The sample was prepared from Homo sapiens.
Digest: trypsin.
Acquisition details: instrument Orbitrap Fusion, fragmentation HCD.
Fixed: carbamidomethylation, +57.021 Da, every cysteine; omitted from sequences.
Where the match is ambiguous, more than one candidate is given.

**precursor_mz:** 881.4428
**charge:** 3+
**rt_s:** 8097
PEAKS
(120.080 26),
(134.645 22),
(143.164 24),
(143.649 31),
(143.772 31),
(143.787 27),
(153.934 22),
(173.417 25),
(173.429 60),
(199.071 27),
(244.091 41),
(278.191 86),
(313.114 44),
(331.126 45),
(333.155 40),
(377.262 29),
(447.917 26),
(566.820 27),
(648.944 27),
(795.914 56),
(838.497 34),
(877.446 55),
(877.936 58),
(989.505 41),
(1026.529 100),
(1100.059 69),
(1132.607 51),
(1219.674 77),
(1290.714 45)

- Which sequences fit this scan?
  GGESIFGQLYGDQASFFEAEK(+4)VPR(+6) (high)

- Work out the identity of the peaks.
  y18(2+) 1026.529, y2 278.191, y10 1219.674, y19(2+) 1100.059, y14(2+) 795.914, y15(2+) 877.446, y11 1290.714, b4 331.126, b4-H2O 313.114, b3 244.091, y17-NH3(2+) 989.505, int FGQ 333.155, y7 838.497, y3 377.262, y9(2+) 566.820, immonium F 120.080